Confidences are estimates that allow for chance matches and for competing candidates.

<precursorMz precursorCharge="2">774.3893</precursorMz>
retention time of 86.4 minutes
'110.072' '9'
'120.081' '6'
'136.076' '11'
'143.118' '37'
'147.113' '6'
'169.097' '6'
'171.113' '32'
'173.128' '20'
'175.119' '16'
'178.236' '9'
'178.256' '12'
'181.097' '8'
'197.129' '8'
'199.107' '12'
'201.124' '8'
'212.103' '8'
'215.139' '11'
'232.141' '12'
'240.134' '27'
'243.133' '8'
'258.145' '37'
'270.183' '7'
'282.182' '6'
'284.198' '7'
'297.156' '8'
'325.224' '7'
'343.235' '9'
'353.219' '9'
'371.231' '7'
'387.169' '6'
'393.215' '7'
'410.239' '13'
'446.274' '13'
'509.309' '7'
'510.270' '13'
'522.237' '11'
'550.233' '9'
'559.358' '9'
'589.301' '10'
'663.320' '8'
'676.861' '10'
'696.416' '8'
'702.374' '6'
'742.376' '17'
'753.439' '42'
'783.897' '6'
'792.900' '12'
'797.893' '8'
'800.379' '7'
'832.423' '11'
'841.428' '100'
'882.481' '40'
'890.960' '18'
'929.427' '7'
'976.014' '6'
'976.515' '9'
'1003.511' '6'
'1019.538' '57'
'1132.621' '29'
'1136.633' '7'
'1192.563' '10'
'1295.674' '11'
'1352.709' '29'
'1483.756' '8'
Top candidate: ELLDNNFILEN(+0.98)GR 0.60
Fragment matches: 175.119 (y1), 232.141 (y2), 215.139 (a2), 832.423 (y7-NH3), 589.301 (y5), 1192.563 (y10), 243.133 (b2), 120.081 (F immonium), 702.374 (y6)

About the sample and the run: Organism: Moorella thermoacetica ATCC 39073. Recorded for this sample: strain: ATCC 39073. The digesting enzyme was trypsin. Instrument = Orbitrap Fusion Lumos; fragmentation = HCD.